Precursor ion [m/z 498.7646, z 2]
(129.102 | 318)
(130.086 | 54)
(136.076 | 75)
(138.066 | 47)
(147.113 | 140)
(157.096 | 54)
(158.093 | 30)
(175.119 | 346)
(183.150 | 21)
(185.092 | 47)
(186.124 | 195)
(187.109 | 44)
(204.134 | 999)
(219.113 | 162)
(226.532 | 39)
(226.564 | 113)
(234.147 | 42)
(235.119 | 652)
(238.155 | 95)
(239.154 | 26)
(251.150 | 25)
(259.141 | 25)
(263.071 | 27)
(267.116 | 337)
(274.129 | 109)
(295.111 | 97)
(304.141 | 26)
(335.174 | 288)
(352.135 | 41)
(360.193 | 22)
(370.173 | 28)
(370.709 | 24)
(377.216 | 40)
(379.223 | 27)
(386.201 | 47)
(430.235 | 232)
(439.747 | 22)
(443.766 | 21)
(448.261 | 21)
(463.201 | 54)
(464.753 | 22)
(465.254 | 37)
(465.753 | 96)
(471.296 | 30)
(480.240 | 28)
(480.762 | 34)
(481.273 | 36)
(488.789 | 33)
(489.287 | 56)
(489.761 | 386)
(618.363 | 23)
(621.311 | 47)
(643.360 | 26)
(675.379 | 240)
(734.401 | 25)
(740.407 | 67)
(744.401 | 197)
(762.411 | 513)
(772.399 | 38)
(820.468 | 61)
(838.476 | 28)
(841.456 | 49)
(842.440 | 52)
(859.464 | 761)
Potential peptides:
  HPSGQITTR	99%
PTMs: none | Elemental formula: C41H69N15O14 | Explained intensity: 47% | Bonds covered: 6 of 8 | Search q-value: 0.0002 | Measured neutral mass: 995.515 Da | Order not shown by the fragments: Q5-I6
Ions assigned: 175.119: y1 +R, 377.216: y3 +TT, 618.363: y5 +QI, 675.379: y6 +G, 762.411: y7 +S, 859.464: y8 +P, 430.235: y8++, 235.119: b2 +HP, 158.093: y1-NH3, 259.141: y2-NH3, 744.401: y7-H2O, 841.456: y8-H2O, 842.440: y8-NH3, 304.141: b3-H2O, 489.761: parent-H2O++, 157.096: PS-CO internal, 185.092: PS internal, 370.173: PSGQ internal, 386.201: SGQI internal

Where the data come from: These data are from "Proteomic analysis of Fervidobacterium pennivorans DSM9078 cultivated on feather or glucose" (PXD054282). The sample is from Fervidobacterium pennivorans DSM 9078. Experimental condition: strain: DSM 9078; genome: CP003260. Cleavage enzyme: trypsin. The instrument was Orbitrap Exploris 480.